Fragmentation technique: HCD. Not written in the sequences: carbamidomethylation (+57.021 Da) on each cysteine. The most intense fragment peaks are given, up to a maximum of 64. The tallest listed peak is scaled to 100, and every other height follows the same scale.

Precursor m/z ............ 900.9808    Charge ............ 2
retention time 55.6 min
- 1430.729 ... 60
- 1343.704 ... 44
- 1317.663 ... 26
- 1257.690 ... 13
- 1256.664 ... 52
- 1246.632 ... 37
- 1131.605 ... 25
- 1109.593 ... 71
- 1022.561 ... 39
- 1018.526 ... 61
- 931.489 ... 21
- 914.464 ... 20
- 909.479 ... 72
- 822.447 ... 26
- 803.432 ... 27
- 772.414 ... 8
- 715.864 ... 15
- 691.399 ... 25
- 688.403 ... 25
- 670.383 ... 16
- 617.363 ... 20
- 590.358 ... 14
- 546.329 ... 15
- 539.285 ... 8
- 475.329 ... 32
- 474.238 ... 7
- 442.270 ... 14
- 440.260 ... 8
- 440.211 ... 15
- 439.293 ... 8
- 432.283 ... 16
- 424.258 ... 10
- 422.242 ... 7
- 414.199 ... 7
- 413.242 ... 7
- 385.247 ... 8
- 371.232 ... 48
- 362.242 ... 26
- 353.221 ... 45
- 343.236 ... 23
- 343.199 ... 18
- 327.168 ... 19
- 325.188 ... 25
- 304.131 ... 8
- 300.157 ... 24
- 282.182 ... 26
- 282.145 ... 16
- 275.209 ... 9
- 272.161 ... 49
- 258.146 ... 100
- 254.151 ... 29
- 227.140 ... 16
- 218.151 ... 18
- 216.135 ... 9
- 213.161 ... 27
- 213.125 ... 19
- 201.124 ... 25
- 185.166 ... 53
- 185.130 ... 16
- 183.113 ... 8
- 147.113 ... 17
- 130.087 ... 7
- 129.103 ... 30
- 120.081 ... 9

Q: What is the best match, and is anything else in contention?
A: VISALADLSQDAANTLAK, probable

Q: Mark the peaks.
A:
mz,ion
129.10,y1-H2O
130.09,y1-NH3
147.11,y1
185.13,AL internal
185.17,a2
201.12,y2-NH3
213.16,b2
218.15,y2
254.15,ISA-H2O internal
272.16,ISA internal
282.18,b3-H2O
300.16,LAD internal
343.20,SALA internal
343.24,a4
353.22,b4-H2O
371.23,b4
385.25,ISAL internal
413.24,LADL internal
432.28,y4
546.33,y5
617.36,y6
670.38,b7
688.40,y7
803.43,y8
914.46,y9-NH3
931.49,y9
1018.53,y10
1131.61,y11
1246.63,y12
1317.66,y13

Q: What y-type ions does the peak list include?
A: y1, y2, y4, y5, y6, y7, y8, y9, y10, y11, y12 and y13.

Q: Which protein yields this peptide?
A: Kinesin-like protein KIF16B (KIF16B, Q96L93), residues 285 to 302.

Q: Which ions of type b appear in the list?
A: b2, b4 and b7.

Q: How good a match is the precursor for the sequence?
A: Referenced to the computed m/z of 900.9887, the error is -8.8 ppm.